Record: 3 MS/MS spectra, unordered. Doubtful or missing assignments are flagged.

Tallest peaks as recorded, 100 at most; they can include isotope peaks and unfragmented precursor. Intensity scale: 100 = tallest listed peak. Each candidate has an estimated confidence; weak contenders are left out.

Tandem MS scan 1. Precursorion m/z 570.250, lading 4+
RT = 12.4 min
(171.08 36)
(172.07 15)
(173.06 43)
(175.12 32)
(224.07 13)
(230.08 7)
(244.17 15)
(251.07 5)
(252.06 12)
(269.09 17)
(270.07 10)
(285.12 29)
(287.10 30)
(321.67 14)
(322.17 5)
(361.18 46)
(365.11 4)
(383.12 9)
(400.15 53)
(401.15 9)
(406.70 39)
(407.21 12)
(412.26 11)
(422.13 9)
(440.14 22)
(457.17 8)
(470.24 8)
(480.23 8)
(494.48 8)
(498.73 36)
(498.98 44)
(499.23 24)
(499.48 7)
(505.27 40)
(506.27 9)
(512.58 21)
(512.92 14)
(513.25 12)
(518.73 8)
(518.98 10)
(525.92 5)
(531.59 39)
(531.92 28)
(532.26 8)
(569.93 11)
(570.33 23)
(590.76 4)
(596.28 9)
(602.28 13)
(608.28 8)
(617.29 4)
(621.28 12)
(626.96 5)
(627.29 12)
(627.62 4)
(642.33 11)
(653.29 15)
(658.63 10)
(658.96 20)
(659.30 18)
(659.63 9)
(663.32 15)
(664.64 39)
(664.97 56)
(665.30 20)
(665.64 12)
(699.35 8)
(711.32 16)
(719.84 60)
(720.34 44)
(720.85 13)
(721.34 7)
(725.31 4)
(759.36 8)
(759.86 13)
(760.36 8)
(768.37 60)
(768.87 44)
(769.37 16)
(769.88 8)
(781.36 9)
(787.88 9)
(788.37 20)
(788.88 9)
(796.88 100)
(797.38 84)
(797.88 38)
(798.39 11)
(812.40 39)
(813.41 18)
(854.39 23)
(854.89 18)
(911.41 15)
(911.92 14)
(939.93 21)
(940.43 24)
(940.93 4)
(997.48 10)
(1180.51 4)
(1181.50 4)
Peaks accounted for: no assignments
Putative IDs: unidentified

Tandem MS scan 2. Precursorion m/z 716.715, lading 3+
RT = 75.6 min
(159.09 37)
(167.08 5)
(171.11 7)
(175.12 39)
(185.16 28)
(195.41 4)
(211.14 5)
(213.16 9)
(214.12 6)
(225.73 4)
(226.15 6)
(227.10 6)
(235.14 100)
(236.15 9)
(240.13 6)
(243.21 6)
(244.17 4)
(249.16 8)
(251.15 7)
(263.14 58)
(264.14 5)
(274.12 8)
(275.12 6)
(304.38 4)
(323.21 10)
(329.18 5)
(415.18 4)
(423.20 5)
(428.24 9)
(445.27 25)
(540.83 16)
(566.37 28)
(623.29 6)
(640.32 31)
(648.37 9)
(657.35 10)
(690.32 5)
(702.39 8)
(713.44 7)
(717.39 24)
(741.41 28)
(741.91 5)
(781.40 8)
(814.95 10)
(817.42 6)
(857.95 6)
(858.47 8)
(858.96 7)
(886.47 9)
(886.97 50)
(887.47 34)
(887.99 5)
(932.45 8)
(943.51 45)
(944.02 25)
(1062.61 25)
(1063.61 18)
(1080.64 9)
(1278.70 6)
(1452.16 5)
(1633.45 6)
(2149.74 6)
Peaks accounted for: y1 +R at 175.12, y3 +NR at 445.27, y5 +PD at 657.35, y5(2+) at 329.18, y11(2+) at 648.37, y12(2+) +W at 741.41, y13(2+) +F at 814.95, y14(2+) +S at 858.47, y15(2+) +G at 886.97, y16(2+) +I at 943.51, b2 +VY at 263.14, y3-17 at 428.24, y5-17 at 640.32, y9-17 at 1062.61, y11-17 at 1278.70, a2 at 235.14, internal Q(deam)P at 227.10, imm. W at 159.09, a2 13C at 236.15, b2 13C at 264.14, y15(2+) 13C at 887.47, y16(2+) 13C at 944.02, y9-17 13C at 1063.61
Putative IDs: {"VYIGSFWSQ(deam)PLLVPDNRR": "50%"}

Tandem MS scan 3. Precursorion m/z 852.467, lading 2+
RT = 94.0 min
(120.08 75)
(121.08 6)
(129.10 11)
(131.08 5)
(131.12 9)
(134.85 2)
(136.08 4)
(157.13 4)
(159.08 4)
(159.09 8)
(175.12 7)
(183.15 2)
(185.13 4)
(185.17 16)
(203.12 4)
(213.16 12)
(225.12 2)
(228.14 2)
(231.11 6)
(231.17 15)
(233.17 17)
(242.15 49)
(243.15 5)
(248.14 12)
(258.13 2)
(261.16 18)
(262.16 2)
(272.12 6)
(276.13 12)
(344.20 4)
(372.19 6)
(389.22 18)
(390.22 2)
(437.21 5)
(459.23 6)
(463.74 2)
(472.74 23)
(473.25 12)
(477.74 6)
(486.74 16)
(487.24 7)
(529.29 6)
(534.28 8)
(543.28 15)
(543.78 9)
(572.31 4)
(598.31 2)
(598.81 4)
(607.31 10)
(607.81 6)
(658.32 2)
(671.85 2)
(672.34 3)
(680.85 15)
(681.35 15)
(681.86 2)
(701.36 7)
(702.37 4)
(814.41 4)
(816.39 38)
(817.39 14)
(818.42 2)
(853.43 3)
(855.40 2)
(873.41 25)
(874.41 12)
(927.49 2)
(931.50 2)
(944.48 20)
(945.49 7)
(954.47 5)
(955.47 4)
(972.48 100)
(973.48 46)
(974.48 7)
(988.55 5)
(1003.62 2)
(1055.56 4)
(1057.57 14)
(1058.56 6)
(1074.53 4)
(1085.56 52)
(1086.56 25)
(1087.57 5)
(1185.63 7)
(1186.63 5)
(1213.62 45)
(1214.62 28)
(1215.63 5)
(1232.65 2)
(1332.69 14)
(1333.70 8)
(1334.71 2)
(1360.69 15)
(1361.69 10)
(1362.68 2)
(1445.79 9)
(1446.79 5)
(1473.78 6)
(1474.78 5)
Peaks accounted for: y2 +VL at 231.17, b2 +SA at 159.08, b5 +GSR at 459.23, b6 +I at 572.31, b7 +E at 701.36, b8 +D at 816.39, b9 +G at 873.41, b9(2+) at 437.21, b10 +V at 972.48, b10(2+) at 486.74, b11 +L at 1085.56, b11(2+) at 543.28, b12 +Q at 1213.62, b12(2+) at 607.31, b13 +F at 1360.69, b13(2+) at 680.85, b14 +L at 1473.78, y2-18 at 213.16, b9-18 at 855.40, b10-18 at 954.47, b10-18(2+) at 477.74, b11-18(2+) at 534.28, b12-18(2+) at 598.31, a2 at 131.08, a10 at 944.48, a11 at 1057.57, a12 at 1185.63, a13 at 1332.69, internal FL-28 at 233.17, internal LQ at 242.15, internal QF-28 at 248.14, internal FL at 261.16, internal DGV at 272.12, internal QF at 276.13, internal LQF at 389.22, imm. F at 120.08, imm. F 13C at 121.08, internal LQ 13C at 243.15, internal FL 13C at 262.16, internal LQF 13C at 390.22, b10(2+) 13C at 487.24, b11(2+) 13C at 543.78, b12(2+) 13C at 607.81, b13(2+) 13C at 681.35, b13(2+) 13C2 at 681.86, b7 13C at 702.37, b8 13C at 817.39, b9 13C at 874.41, a10 13C at 945.49, b10 13C at 973.48, b10 13C2 at 974.48, a11 13C at 1058.56, b11 13C at 1086.56, b11 13C2 at 1087.57, a12 13C at 1186.63, b12 13C at 1214.62, b12 13C2 at 1215.63, b13 13C at 1361.69, b13 13C2 at 1362.68, b14 13C at 1474.78
Putative IDs: {"SAGSRIEDGVLQFLVL": "99%"}

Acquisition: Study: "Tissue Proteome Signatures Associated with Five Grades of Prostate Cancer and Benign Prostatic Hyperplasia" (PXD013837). The sample originates from Homo sapiens. Label-free proteomics profiled prostate tissues from prostate cancer patients across five Gleason-based grades relative to benign prostatic hyperplasia to find proteins that separate low and high grade disease. This deposit contains only the five benign prostatic hyperplasia tissues. Experimental condition: material: prostate tissue; clinical group: benign prostatic hyperplasia. Peptides were generated by digestion with trypsin. MS2 spectra: HCD, acquired on Q Exactive.